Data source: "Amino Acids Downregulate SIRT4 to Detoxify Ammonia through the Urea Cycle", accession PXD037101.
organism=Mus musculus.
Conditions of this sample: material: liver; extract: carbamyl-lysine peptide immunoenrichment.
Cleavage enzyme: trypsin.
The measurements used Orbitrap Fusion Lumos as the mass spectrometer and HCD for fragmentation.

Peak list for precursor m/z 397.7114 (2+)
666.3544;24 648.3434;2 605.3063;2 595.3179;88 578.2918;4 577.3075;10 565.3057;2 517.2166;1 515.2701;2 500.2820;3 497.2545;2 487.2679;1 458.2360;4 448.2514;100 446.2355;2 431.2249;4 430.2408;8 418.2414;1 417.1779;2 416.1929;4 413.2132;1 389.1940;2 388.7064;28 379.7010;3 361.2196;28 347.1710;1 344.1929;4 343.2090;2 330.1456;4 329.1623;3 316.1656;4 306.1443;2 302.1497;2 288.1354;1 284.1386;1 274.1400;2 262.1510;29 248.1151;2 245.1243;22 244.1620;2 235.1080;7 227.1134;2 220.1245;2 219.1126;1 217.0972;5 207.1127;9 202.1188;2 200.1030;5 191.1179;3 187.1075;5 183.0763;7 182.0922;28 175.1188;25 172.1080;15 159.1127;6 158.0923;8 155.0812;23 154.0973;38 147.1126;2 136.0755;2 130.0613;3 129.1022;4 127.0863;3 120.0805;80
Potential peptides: {"QAFSVSR": 0.99}
Protein match: All-trans-retinol 13,14-reductase (Retsat, Q64FW2)
Taxon: Mus musculus
Order not shown by the fragments: none
Peak identities: 448.2514: y4, 595.3179: y5, 120.0805: immonium F, 262.1510: y2, 361.2196: y3, 388.7064: p-H2O(2+), 182.0922: b2-H2O, 175.1188: y1, 666.3544: y6, 245.1243: y2-NH3, 172.1080: a2, 577.3075: y5-H2O, 207.1127: int FS-CO, 430.2408: y4-H2O, 158.0923: y1-NH3, 183.0763: b2-NH3, 235.1080: int FS, 159.1127: int SV-CO, 217.0972: int FS-H2O, 200.1030: b2, 187.1075: int SV, 578.2918: y5-NH3, 344.1929: y3-NH3, 431.2249: y4-NH3, 416.1929: b4-H2O, 330.1456: b3-NH3, 329.1623: b3-H2O, 191.1179: int AF-CO, 343.2090: y3-H2O, 417.1779: b4-NH3, 648.3434: y6-H2O, 306.1443: int AFS, 389.1940: p-NH3(2+), 274.1400: int SVS, 288.1354: int AFS-H2O, 347.1710: b3, 219.1126: int AF